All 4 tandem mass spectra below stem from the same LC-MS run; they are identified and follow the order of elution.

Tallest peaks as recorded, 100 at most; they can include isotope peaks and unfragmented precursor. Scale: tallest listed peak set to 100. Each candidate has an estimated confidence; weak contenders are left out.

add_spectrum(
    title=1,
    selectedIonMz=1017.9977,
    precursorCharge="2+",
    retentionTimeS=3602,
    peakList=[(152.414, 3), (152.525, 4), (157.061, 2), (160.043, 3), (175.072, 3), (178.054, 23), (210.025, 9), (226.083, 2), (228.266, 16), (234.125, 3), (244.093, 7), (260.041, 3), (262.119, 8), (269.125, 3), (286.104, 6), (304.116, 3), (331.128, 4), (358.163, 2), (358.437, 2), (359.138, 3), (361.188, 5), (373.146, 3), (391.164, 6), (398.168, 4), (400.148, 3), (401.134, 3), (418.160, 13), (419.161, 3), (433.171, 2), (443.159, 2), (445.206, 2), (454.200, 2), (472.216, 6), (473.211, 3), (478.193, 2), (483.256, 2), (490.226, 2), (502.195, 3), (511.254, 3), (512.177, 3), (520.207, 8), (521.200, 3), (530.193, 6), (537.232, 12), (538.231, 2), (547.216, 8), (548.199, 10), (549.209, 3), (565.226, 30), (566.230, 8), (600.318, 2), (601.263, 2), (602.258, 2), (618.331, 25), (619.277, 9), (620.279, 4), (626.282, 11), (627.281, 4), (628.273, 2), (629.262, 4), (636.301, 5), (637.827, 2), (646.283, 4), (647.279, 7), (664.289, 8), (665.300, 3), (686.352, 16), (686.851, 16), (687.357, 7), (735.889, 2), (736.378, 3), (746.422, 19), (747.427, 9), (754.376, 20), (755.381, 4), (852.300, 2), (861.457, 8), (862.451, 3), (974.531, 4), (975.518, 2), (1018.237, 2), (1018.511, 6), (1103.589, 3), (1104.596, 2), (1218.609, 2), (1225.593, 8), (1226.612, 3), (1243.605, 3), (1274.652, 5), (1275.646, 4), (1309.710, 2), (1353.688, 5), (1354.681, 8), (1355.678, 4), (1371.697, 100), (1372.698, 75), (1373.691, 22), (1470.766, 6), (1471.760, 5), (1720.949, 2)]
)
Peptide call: SSENFVPGNEIDKPC(+57.02)TIK
Assignment confidence: 0.99
Modified residues: carbamidomethylation on C15
Molecular formula: C87H139N23O31S
Explained intensity: 73%
Backbone bonds with an ion: 11 of 17
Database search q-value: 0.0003
Fragment ions: b2-H2O = 157.061 | b2 = 175.072 | internal EN-H2O = 226.083 | internal NF-CO = 234.125 | internal EN = 244.093 | internal NF = 262.119 | internal PGN = 269.125 | b3-H2O = 286.104 | b3 = 304.116 | internal SEN = 331.128 | internal EID = 358.163 | internal PC(+57.02)T = 359.138 | internal NFV = 361.188 | internal ENF = 391.164 | internal PGNE = 398.168 | b4-H2O = 400.148 | b4-NH3 = 401.134 | b4 = 418.160 | b4 13C = 419.161 | internal SENF = 478.193 | internal PGNEI = 511.254 | a5 = 537.232 | a5 13C = 538.231 | b5-H2O = 547.216 | b5-NH3 = 548.199 | b5 = 565.226 | b5 13C = 566.230 | y5-H2O = 600.318 | y5 = 618.331 | internal PGNEID = 626.282 | internal PGNEID 13C = 627.281 | a6 = 636.301 | y11^2 = 637.827 | b6-H2O = 646.283 | b6-NH3 = 647.279 | b6 = 664.289 | y12^2 = 686.352 | y12^2 13C = 686.851 | y12^2 13C2 = 687.357 | y13^2 = 735.889 | y6 = 746.422 | y6 13C = 747.427 | y7 = 861.457 | y8 = 974.531 | y9 = 1103.589 | y9 13C = 1104.596 | y11 = 1274.652 | y11 13C = 1275.646 | y12-H2O = 1353.688 | y12-NH3 = 1354.681 | y12-NH3 13C = 1355.678 | y12 = 1371.697 | y12 13C = 1372.698 | y12 13C2 = 1373.691 | y13 = 1470.766 | y13 13C = 1471.760

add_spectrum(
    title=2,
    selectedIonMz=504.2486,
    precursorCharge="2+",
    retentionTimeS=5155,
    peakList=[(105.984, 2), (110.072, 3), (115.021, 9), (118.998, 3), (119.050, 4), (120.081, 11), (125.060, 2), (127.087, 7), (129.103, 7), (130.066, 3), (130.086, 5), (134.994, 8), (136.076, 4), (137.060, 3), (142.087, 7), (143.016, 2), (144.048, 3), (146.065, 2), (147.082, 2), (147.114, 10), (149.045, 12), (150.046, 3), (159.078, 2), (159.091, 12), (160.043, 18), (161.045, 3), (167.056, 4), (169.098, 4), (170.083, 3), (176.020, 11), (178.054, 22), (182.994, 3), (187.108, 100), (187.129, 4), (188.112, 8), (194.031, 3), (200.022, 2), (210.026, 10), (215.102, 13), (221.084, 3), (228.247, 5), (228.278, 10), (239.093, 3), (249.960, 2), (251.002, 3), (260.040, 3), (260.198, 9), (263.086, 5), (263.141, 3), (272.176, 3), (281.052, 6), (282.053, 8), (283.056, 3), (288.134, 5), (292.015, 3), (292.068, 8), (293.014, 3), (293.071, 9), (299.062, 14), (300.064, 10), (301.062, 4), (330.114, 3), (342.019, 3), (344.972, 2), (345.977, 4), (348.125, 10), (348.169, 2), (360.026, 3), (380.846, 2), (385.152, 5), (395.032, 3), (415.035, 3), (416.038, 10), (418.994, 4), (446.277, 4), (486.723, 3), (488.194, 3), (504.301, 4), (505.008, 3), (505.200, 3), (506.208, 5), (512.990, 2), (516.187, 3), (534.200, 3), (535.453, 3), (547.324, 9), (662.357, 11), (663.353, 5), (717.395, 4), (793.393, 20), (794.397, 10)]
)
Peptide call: DVMDTWLK
Assignment confidence: 0.99
Modified residues: none
Molecular formula: C45H70N10O14S
Explained intensity: 39%
Backbone bonds with an ion: 6 of 7
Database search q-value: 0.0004
Fragment ions: y1-H2O = 129.103 | y1-NH3 = 130.086 | y1 = 147.114 | immonium W = 159.091 | a2 = 187.108 | a2 13C = 188.112 | b2 = 215.102 | y2 = 260.198 | internal MDT-H2O = 330.114 | internal MDT = 348.125 | y3 = 446.277 | internal MDTW = 534.200 | y4 = 547.324 | y5 = 662.357 | y6 = 793.393 | y6 13C = 794.397

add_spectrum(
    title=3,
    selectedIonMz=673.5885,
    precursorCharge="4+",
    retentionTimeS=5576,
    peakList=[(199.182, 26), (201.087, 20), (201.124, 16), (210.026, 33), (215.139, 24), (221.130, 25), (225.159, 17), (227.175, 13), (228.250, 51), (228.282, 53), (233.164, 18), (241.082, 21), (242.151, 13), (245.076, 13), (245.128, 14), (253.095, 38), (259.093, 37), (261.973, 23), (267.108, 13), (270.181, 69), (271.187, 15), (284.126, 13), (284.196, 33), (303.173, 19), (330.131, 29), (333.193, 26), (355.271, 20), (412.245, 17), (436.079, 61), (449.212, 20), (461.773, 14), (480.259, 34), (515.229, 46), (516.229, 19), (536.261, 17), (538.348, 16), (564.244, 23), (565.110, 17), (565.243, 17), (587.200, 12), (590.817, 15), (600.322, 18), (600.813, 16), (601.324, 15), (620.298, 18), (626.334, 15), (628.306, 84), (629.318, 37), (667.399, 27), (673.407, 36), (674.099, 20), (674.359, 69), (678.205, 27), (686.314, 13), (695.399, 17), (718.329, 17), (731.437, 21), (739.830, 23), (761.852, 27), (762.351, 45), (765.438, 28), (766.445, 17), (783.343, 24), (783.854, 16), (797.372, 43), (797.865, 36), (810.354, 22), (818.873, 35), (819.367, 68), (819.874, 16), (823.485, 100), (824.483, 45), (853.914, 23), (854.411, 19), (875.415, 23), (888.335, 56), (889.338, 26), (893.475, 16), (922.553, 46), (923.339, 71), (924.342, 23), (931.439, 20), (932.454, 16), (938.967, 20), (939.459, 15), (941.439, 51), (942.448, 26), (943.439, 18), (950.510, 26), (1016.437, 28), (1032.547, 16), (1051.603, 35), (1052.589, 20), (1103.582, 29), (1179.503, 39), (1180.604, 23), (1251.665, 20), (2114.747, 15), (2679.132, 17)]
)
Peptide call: TFEHIPSEIGAEEAEEVGVEHLLR
Assignment confidence: 0.90
Modified residues: none
Molecular formula: C118H183N31O41
Explained intensity: 23%
Backbone bonds with an ion: 10 of 23
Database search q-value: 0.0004
Fragment ions: a2 = 221.130 | internal IGA = 242.151 | internal AEE = 330.131 | y7^2 = 412.245 | y8^2 = 461.773 | b4 = 515.229 | b4 13C = 516.229 | y4 = 538.348 | y10^2 = 590.817 | y11^2 = 626.334 | b5 = 628.306 | y5 = 667.399 | y7 = 823.485 | y7 13C = 824.483 | y8 = 922.553 | b8 = 941.439 | b8 13C = 942.448 | y9 = 1051.603 | y11 = 1251.665

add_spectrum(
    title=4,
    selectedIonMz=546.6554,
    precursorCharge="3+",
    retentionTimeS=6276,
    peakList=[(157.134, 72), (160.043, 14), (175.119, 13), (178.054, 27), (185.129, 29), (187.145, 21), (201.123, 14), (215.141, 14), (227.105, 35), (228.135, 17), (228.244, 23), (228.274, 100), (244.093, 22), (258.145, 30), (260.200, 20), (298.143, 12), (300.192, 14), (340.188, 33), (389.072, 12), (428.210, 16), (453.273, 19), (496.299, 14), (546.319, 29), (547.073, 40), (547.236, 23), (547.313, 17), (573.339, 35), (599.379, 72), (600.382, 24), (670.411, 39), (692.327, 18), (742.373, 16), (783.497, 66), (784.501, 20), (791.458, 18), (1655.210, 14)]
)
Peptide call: AIENINSIIAPELLK
Assignment confidence: 0.99
Modified residues: none
Molecular formula: C74H128N18O23
Explained intensity: 55%
Backbone bonds with an ion: 8 of 14
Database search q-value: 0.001
Fragment ions: a2 = 157.134 | b2 = 185.129 | y3^2 = 187.145 | internal SI = 201.123 | internal PE = 227.105 | internal NI = 228.135 | internal EN = 244.093 | y2 = 260.200 | y5^2 = 300.192 | internal PEL = 340.188 | b4 = 428.210 | internal PELL = 453.273 | y5 = 599.379 | y5 13C = 600.382 | y6 = 670.411 | b7 = 742.373 | y7 = 783.497 | y7 13C = 784.501

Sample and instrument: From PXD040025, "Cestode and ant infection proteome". Biological source: Temnothorax nylanderi. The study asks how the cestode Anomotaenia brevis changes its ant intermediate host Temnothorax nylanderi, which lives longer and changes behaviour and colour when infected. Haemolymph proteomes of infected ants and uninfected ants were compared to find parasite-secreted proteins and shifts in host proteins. Peptides were generated by digestion with trypsin. Instrument: Q Exactive HF (fragmentation by HCD).